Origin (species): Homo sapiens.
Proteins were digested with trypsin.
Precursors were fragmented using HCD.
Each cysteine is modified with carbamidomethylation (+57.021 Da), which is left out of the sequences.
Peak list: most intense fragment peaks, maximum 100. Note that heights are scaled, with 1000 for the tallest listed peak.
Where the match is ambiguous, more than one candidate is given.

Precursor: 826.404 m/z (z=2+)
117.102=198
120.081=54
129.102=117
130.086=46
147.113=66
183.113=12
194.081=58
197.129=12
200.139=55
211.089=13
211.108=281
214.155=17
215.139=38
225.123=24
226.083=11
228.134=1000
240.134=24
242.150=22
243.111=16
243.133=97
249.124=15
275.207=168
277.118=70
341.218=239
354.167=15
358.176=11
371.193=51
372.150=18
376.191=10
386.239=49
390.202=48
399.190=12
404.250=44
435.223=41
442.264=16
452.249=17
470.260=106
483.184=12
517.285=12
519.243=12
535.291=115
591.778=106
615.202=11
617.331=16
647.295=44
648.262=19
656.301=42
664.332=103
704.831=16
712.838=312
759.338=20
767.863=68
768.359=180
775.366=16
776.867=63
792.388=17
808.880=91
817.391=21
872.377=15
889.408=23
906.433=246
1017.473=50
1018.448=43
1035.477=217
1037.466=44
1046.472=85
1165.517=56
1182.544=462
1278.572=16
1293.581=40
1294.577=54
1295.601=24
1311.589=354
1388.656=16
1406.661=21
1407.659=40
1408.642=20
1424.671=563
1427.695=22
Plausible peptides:
1. VQLEFENQEMEKK: very high, 99%
Calculated monoisotopic mass: 1650.7923 Da
Explained intensity: 87%
Cleavages seen: 12 of 12
Taxon: Homo sapiens
Measured neutral mass: 1650.793 Da
Stretches of unproven order: none
Matched peaks: 147.113 -> y1 | 275.207 -> y2 | 404.250 -> y3 | 535.291 -> y4 | 664.332 -> y5 | 792.388 -> y6 | 906.433 -> y7 | 1035.477 -> y8 | 1182.544 -> y9 | 591.778 -> y9++ | 1311.589 -> y10 | 656.301 -> y10++ | 1424.671 -> y11 | 712.838 -> y11++ | 776.867 -> y12++ | 228.134 -> b2 | 341.218 -> b3 | 470.260 -> b4 | 617.331 -> b5 | 129.102 -> y1-H2O | 130.086 -> y1-NH3 | 386.239 -> y3-H2O | 517.285 -> y4-H2O | 775.366 -> y6-NH3 | 889.408 -> y7-NH3 | 1017.473 -> y8-H2O | 1018.448 -> y8-NH3 | 1165.517 -> y9-NH3 | 1293.581 -> y10-H2O | 1406.661 -> y11-H2O | 767.863 -> y12-H2O++ | 768.359 -> y12-NH3++ | 211.108 -> b2-NH3 | 452.249 -> b4-H2O | 200.139 -> a2 | 442.264 -> a4 | 817.391 -> precursor-H2O++ | 214.155 -> int. QL-CO | 215.139 -> int. LE-CO | 225.123 -> int. LE-H2O | 242.150 -> int. QL | 243.111 -> int. NQ | 243.133 -> int. LE | 249.124 -> int. EF-CO | 277.118 -> int. EF | 371.193 -> int. QLE | 372.150 -> int. ENQ | 390.202 -> int. LEF | 519.243 -> int. LEFE | 120.081 -> imm. F | 1294.577 -> y10-H2O iso1